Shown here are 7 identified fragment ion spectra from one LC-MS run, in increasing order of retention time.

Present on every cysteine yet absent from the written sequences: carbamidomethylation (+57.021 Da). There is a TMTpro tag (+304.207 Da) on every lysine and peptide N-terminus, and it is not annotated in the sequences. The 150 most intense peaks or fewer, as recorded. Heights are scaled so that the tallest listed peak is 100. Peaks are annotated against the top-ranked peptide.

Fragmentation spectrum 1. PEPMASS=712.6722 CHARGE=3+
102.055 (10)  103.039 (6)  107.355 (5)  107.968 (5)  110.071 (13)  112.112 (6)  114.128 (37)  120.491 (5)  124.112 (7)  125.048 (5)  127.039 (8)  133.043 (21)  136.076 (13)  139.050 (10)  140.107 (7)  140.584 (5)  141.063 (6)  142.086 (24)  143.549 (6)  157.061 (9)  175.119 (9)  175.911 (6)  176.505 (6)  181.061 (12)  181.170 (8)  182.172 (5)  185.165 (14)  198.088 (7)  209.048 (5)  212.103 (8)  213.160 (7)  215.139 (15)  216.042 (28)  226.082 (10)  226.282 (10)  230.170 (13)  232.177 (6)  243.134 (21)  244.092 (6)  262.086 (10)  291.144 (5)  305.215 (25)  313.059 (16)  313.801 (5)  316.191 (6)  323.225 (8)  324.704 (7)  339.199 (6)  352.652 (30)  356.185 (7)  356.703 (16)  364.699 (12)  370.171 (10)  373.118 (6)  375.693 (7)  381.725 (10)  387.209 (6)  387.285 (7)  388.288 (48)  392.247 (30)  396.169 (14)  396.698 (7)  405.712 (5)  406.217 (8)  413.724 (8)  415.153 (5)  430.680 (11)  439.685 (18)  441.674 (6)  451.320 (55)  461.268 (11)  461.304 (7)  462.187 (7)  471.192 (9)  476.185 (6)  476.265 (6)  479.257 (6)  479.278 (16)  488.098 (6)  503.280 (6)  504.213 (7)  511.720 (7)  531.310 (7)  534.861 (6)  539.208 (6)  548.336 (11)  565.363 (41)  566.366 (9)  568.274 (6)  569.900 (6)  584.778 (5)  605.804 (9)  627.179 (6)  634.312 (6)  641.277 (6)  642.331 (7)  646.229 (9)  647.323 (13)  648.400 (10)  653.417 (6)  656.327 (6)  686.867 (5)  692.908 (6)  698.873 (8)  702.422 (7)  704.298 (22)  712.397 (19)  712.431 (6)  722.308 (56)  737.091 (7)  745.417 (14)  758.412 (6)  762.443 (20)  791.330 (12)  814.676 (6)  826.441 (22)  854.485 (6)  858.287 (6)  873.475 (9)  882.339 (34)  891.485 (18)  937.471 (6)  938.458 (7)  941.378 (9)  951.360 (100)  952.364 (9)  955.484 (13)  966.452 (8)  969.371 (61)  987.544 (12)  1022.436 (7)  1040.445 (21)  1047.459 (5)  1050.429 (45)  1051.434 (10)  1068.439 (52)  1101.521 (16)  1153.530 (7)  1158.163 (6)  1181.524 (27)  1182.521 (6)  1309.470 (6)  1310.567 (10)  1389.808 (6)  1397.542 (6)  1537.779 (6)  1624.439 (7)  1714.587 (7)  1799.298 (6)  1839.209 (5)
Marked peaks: 451.320 = y1 +K, 565.363 = y2 +N, 356.703 = y3 2+ +M(ox), 826.441 = y4 +N, 413.724 = y4 2+, 955.484 = y5 +E, 392.247 = b1 +S, 479.278 = b2 +S, 722.308 = b3 +Y(ph), 882.339 = b4 +C, 969.371 = b5 +S, 1068.439 = b6 +V, 1181.524 = b7 +I, 1310.567 = b8 +E, 548.336 = y2-NH3, 648.400 = y3-CH4SO, 324.704 = y3-CH4SO 2+, 762.443 = y4-CH4SO, 381.725 = y4-CH4SO 2+, 891.485 = y5-CH4SO, 937.471 = y5-H2O, 938.458 = y5-NH3, 461.268 = b2-H2O, 704.298 = b3-H2O, 951.360 = b5-H2O, 1050.429 = b6-H2O, 941.378 = a5, 1040.445 = a6, 1153.530 = a7, 185.165 = int(VI-CO), 213.160 = int(VI), 215.139 = int(IE-CO), 226.082 = int(EN-H2O), 243.134 = int(IE), 244.092 = int(EN), 262.086 = int(NM(ox)), 504.213 = int(IENM(ox)), 102.055 = immonium E, 133.043 = immonium C(cam), 136.076 = immonium Y, 216.042 = immonium Y(ph), 305.215 = intact tag, 566.366 = y2 iso1, 952.364 = b5-H2O iso1, 1051.434 = b6-H2O iso1, 1182.521 = b7 iso1
Proposed sequence: SSY(ph)CSVIENM(ox)NK
Match confidence: 99%
Precursor neutral mass: 2134.995 Da; Order taken from the database: none

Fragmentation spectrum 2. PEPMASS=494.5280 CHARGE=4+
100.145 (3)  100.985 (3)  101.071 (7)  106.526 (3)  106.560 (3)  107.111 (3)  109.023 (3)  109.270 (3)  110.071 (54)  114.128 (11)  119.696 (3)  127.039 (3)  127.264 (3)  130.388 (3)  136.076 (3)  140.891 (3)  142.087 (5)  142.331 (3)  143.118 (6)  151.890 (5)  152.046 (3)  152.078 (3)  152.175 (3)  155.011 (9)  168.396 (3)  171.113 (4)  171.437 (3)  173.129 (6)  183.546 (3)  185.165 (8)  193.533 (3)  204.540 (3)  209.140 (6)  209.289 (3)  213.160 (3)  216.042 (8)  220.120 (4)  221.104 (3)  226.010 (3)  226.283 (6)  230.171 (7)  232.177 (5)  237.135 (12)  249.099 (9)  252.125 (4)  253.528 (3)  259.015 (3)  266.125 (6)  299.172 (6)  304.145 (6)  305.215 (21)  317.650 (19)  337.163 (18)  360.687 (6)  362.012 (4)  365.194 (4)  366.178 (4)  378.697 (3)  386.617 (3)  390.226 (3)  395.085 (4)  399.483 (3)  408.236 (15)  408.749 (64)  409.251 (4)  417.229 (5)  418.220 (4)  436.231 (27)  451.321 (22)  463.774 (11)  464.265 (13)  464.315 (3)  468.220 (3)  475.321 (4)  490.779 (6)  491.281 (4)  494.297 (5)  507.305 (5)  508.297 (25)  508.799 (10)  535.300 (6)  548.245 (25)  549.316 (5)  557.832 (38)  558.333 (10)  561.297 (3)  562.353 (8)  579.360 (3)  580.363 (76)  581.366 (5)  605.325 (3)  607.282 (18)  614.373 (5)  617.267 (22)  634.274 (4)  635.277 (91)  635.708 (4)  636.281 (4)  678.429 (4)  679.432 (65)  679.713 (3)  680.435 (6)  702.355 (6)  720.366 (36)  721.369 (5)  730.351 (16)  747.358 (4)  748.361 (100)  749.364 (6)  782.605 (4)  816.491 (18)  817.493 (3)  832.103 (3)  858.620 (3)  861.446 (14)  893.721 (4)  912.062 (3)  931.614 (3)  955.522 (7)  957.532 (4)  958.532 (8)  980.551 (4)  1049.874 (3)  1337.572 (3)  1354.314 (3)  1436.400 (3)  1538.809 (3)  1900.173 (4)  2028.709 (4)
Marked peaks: 451.321 = y1 +K, 580.363 = y2 +E, 679.432 = y3 +V, 816.491 = y4 +H, 408.749 = y4 2+, 508.297 = y6 2+ +AQ, 557.832 = y7 2+ +V, 614.373 = y8 2+ +I, 548.245 = b1 +Y(ph), 635.277 = b2 +S, 748.361 = b3 +L, 861.446 = b4 +I, 562.353 = y2-H2O, 463.774 = y5-H2O 2+, 464.265 = y5-NH3 2+, 549.316 = y7-NH3 2+, 617.267 = b2-H2O, 730.351 = b3-H2O, 607.282 = a2, 720.366 = a3, 143.118 = int(VA-CO), 171.113 = int(VA), 185.165 = int(IV-CO), 209.140 = int(HV-CO), 213.160 = int(IV), 237.135 = int(HV), 266.125 = int(QH), 299.172 = int(VAQ), 337.163 = int(AQH), 365.194 = int(QHV), 366.178 = int(HVE), 436.231 = int(VAQH), 101.071 = immonium Q, 110.071 = immonium H, 136.076 = immonium Y, 216.042 = immonium Y(ph), 305.215 = intact tag, 409.251 = y4 2+ iso1, 508.799 = y6 2+ iso1, 558.333 = y7 2+ iso1, 581.366 = y2 iso1, 636.281 = b2 iso1, 680.435 = y3 iso1, 721.369 = a3 iso1, 749.364 = b3 iso1, 817.493 = y4 iso1
Proposed sequence: Y(ph)SLIVAQHVEK
Match confidence: 99%
Precursor neutral mass: 1974.083 Da; Order taken from the database: A6-Q7

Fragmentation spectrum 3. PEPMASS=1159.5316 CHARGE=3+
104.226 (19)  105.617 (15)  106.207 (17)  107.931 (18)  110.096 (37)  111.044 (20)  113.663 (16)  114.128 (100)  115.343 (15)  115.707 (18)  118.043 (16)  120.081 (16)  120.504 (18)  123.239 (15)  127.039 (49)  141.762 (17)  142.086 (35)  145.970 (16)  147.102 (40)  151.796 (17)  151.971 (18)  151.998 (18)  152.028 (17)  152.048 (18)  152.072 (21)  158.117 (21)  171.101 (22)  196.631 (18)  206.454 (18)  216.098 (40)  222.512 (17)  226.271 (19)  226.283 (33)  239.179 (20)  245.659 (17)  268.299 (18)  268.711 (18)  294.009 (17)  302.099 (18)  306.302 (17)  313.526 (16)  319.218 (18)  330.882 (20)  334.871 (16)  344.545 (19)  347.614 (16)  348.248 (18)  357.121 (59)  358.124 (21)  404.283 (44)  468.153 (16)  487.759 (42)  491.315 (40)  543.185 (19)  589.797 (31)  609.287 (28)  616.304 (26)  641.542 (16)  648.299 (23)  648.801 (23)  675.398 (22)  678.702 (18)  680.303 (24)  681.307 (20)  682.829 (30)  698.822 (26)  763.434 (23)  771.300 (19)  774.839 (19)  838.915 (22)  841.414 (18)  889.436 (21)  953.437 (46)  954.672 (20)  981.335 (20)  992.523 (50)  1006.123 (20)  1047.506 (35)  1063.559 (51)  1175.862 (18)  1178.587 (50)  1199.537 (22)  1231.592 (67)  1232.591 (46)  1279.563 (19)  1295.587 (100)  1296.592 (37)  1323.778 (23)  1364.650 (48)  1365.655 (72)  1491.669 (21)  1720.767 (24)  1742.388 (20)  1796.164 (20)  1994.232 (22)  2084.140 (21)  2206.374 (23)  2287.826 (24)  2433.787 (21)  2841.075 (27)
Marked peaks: 680.303 = y5, 953.437 = y8 +SSV, 1295.587 = y12, 648.299 = y12 2+, 698.822 = y13 2+ +T, 404.283 = b1 +V, 491.315 = b2 +S, 675.398 = b4 +PS, 992.523 = b7 +STE, 1063.559 = b8 +A, 1178.587 = b9 +D, 1364.650 = b11 +GE, 1720.767 = b13 +LY(ph), 616.304 = y5-CH4SO, 889.436 = y8-CH4SO, 1047.506 = y10-CH4SO, 1231.592 = y12-CH4SO, 302.099 = int(DGE), 543.185 = int(GELY(ph)), 120.081 = immonium F, 648.801 = y12 2+ iso1, 681.307 = y5 iso1, 1232.591 = y12-CH4SO iso1, 1296.592 = y12 iso1, 1365.655 = b11 iso1
Proposed sequence: VSPSSTEADGELY(ph)VFNTPSGTSSVETQM(ox)R
Match confidence: 85%
Precursor neutral mass: 3475.573 Da; Order taken from the database: P3-S4, S5-E7, G10-E11, L12-Y13, V14-N16, P18-T21, S22-V24, E25-R29

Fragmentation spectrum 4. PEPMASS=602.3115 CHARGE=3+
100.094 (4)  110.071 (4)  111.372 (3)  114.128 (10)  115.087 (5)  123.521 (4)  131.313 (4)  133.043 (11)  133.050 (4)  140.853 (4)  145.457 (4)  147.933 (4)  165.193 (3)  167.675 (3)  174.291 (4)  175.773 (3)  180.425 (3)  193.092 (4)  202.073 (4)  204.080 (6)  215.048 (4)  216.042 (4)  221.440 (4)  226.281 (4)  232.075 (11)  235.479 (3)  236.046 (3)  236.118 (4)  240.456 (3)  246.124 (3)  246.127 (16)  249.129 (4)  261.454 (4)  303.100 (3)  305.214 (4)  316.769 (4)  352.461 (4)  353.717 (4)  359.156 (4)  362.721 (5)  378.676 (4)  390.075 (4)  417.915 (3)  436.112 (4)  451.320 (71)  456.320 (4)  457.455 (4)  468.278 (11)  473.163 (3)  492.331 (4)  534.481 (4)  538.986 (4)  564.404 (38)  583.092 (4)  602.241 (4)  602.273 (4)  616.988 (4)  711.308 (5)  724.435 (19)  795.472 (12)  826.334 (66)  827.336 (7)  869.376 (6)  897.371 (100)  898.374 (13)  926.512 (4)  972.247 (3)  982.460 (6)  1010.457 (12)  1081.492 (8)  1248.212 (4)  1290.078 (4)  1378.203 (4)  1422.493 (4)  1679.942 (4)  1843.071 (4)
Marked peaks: 451.320 = y1 +K, 564.404 = y2 +L, 724.435 = y3 +C, 362.721 = y3 2+, 795.472 = y4 +A, 468.278 = b1 +Y, 711.308 = b2 +Y(ph), 826.334 = b3 +D, 897.371 = b4 +A, 1010.457 = b5 +I, 1081.492 = b6 +A, 869.376 = a4, 982.460 = a5, 204.080 = int(AC-CO), 232.075 = int(AC), 133.043 = immonium C(cam), 216.042 = immonium Y(ph), 305.214 = intact tag, 827.336 = b3 iso1, 898.374 = b4 iso1
Proposed sequence: YY(ph)DAIACLK
Match confidence: 95%
Precursor neutral mass: 1803.913 Da; Order taken from the database: none

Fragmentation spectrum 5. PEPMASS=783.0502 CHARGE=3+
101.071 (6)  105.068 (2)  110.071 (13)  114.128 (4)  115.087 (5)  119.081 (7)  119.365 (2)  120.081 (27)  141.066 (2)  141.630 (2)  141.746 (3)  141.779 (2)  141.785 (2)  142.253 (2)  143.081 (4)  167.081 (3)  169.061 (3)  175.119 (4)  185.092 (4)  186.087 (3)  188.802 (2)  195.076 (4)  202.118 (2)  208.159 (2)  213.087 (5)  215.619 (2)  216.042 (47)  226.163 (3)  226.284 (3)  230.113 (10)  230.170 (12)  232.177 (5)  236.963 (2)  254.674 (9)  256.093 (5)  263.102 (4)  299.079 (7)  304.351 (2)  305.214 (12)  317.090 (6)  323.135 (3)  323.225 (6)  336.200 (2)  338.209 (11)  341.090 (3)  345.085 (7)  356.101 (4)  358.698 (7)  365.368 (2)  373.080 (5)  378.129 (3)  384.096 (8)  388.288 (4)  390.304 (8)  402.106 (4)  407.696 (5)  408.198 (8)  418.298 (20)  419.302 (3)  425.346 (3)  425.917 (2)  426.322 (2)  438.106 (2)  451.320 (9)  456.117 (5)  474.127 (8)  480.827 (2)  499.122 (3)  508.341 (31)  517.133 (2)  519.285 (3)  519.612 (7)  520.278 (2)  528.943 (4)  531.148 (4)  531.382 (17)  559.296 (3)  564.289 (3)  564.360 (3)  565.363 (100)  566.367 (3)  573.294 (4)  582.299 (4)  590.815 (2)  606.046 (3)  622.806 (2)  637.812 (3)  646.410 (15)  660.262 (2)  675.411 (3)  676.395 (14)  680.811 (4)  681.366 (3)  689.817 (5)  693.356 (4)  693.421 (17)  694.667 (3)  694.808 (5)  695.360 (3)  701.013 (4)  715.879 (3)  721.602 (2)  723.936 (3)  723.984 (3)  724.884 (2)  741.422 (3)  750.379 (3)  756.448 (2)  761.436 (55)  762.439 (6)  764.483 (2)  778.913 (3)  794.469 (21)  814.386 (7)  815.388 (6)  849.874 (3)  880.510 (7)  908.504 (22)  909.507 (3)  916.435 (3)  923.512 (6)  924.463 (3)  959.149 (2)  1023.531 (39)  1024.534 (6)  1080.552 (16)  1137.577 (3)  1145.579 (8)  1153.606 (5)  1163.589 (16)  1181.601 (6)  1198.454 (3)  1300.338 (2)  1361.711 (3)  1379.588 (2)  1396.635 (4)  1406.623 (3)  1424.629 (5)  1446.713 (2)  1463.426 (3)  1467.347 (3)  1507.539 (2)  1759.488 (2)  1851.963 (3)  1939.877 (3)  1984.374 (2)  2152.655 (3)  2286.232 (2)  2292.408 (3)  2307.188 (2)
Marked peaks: 451.320 = y1 +K, 226.163 = y1 2+, 508.341 = y2 +G, 254.674 = y2 2+, 565.363 = y3 +G, 693.421 = y4 +Q, 794.469 = y5 +T, 923.512 = y6 +E, 418.298 = b1 +L, 531.382 = b2 +L, 646.410 = b3 +D, 761.436 = b4 +D, 908.504 = b5 +F, 1023.531 = b6 +D, 1080.552 = b7 +G, 1181.601 = b8 +T, 1424.629 = b9 +Y(ph), 675.411 = y4-H2O, 676.395 = y4-NH3, 1163.589 = b8-H2O, 1406.623 = b9-H2O, 390.304 = a1, 880.510 = a5, 1153.606 = a8, 1396.635 = a9, 186.087 = int(QG), 202.118 = int(TQ-CO), 230.113 = int(TQ), 263.102 = int(DF), 317.090 = int(TY(ph)-CO), 345.085 = int(TY(ph)), 373.080 = int(Y(ph)E), 378.129 = int(DDF), 384.096 = int(GTY(ph)-H2O), 402.106 = int(GTY(ph)), 456.117 = int(TY(ph)E-H2O), 474.127 = int(TY(ph)E), 517.133 = int(DGTY(ph)), 531.148 = int(GTY(ph)E), 101.071 = immonium Q, 120.081 = immonium F, 216.042 = immonium Y(ph), 305.214 = intact tag, 419.302 = b1 iso1, 566.367 = y3 iso1, 762.439 = b4 iso1, 909.507 = b5 iso1, 1024.534 = b6 iso1
Proposed sequence: LLDDFDGTY(ph)ETQGGK
Match confidence: 98%
Precursor neutral mass: 2346.129 Da; Order taken from the database: none

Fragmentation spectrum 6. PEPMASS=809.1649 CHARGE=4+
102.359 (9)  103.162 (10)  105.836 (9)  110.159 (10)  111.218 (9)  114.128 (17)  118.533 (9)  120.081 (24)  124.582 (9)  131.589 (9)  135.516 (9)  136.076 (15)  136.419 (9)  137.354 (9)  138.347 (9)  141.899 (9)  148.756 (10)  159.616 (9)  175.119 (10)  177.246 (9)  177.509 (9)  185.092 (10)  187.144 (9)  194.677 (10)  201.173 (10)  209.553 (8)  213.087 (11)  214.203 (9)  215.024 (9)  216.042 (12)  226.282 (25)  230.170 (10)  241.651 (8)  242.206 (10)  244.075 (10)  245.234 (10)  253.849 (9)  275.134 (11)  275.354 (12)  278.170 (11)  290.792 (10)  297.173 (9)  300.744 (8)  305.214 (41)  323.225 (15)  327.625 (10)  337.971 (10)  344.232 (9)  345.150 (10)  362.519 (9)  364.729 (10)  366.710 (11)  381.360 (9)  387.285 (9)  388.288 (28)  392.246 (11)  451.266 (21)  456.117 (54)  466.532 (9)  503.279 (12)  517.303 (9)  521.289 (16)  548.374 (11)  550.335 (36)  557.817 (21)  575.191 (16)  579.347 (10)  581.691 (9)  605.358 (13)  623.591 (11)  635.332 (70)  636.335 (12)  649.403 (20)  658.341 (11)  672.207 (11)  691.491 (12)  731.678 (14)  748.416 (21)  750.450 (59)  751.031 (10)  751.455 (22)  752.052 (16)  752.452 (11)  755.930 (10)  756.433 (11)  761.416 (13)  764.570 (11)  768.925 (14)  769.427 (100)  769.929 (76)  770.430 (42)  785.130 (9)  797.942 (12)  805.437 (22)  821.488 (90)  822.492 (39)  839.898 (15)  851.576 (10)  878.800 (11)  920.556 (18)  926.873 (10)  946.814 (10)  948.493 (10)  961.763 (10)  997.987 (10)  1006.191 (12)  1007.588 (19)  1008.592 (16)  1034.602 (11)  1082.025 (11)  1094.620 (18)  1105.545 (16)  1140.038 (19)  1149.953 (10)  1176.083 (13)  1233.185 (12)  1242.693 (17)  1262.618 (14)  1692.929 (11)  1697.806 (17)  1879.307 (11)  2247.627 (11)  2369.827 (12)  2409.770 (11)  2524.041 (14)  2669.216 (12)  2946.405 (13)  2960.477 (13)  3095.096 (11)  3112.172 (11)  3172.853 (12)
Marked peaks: 175.119 = y1 +R, 451.266 = y3 +YL, 550.335 = y4 +V, 649.403 = y5 +V, 750.450 = y6 +T, 821.488 = y7 +A, 920.556 = y8 +V, 1007.588 = y9 +S, 1094.620 = y10 +S, 392.246 = b1 +S, 521.289 = b2 +E, 635.332 = b3 +N, 748.416 = b4 +L, 805.437 = b5 +G, 1105.545 = b8 +QGD, 769.427 = b9 2+ +K, 839.898 = y14-H2O 2+, 503.279 = b2-H2O, 456.117 = int(PDY(ph)), 605.358 = int(GDK), 120.081 = immonium F, 136.076 = immonium Y, 216.042 = immonium Y(ph), 305.214 = intact tag, 636.335 = b3 iso1, 751.455 = y6 iso1, 752.452 = y6 iso2, 769.929 = b9 2+ iso1, 770.430 = b9 2+ iso2, 822.492 = y7 iso1, 1008.592 = y9 iso1
Proposed sequence: SENLGQGDKPDY(ph)FSSVATVVYLR
Match confidence: 99%
Precursor neutral mass: 3232.630 Da; Order taken from the database: Q6-D8, P10-F13, Y21-L22

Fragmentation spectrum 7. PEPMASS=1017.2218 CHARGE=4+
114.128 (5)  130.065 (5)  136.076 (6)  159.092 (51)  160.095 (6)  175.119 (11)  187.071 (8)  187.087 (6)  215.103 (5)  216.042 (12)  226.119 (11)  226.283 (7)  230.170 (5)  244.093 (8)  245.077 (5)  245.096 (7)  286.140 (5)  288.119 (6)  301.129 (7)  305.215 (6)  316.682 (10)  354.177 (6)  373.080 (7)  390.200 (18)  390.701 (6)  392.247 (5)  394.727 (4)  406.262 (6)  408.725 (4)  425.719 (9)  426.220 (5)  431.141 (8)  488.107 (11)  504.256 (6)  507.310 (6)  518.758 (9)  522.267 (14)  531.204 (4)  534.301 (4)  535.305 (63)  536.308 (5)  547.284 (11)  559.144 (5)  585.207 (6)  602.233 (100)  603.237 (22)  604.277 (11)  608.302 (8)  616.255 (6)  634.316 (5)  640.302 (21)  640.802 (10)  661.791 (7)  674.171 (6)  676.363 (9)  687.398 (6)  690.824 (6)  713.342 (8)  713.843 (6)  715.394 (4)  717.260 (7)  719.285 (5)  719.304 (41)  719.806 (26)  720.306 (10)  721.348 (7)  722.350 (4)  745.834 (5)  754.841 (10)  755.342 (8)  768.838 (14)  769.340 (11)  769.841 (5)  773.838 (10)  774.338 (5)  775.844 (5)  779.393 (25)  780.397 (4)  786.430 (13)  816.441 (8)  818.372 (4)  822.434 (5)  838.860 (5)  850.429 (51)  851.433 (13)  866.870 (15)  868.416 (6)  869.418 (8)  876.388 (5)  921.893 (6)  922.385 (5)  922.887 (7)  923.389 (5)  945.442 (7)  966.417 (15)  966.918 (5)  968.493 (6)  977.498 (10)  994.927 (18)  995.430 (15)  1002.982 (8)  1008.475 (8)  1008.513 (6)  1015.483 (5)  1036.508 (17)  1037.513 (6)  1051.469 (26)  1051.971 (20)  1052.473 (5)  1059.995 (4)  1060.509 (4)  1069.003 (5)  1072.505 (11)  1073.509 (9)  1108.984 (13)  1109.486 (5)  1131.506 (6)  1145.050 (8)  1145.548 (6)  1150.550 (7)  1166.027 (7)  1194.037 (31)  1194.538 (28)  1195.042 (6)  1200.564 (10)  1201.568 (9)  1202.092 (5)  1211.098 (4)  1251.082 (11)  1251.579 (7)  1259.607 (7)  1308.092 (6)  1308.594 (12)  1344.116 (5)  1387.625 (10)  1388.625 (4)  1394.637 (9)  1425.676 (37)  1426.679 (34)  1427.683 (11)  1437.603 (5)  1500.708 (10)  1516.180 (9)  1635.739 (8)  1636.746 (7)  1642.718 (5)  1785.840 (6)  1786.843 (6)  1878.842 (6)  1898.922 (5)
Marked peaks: 175.119 = y1 +R, 602.233 = y4 +PSY(ph), 717.260 = y5 +D, 773.838 = y12 2+, 866.870 = y14 2+ +GE, 966.417 = y16 2+ +AQ, 994.927 = y17 2+ +G, 1051.469 = y18 2+ +I, 1108.984 = y19 2+ +D, 1194.037 = y21 2+ +GL, 1308.092 = y23 2+ +DL, 406.262 = b1 +T, 535.305 = b2 +E, 779.393 = b4 +PM(ox), 850.429 = b5 +A, 1036.508 = b6 +W, 1150.550 = b7 +N, 585.207 = y4-NH3, 921.893 = y15-H2O 2+, 715.394 = b4-CH4SO, 786.430 = b5-CH4SO, 507.310 = a2, 822.434 = a5, 1008.513 = a6, 187.071 = int(AD), 244.093 = int(NE), 245.096 = int(PM(ox)), 286.140 = int(DLG), 288.119 = int(TAD), 301.129 = int(WN), 616.255 = int(PM(ox)AWN), 136.076 = immonium Y, 159.092 = immonium W, 216.042 = immonium Y(ph), 305.215 = intact tag, 160.095 = immonium W iso1, 536.308 = b2 iso1, 603.237 = y4 iso1, 774.338 = y12 2+ iso1, 780.397 = b4 iso1, 851.433 = b5 iso1, 966.918 = y16 2+ iso1, 995.430 = y17 2+ iso1, 1037.513 = b6 iso1, 1051.971 = y18 2+ iso1, 1052.473 = y18 2+ iso2, 1109.486 = y19 2+ iso1, 1194.538 = y21 2+ iso1, 1195.042 = y21 2+ iso2, 1308.594 = y23 2+ iso1
Proposed sequence: TEPM(ox)AWNETADLGLDIGAQGEPLGYRQDDPSY(ph)R
Match confidence: 98%
Precursor neutral mass: 4064.858 Da; Order taken from the database: P3-M4, E8-A10, D11-L12, G13-L14, A18-Q19, G20-E21, P22-D28, P30-Y32

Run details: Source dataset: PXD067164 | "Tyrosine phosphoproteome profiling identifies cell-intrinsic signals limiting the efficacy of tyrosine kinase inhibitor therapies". Derived from Homo sapiens. Urea lysis, reduction/alkylation, trypsin digestion, C18 desalting, TMTpro labelling and pooling, anti-phosphotyrosine (4G10, PT-66) immunoprecipitation plus Fe-NTA enrichment; 140-min C18 nanoLC gradient, DDA on Orbitrap Exploris 480. The protein sample was treated with trypsin for digestion. Measured on Orbitrap Exploris 480 (HCD).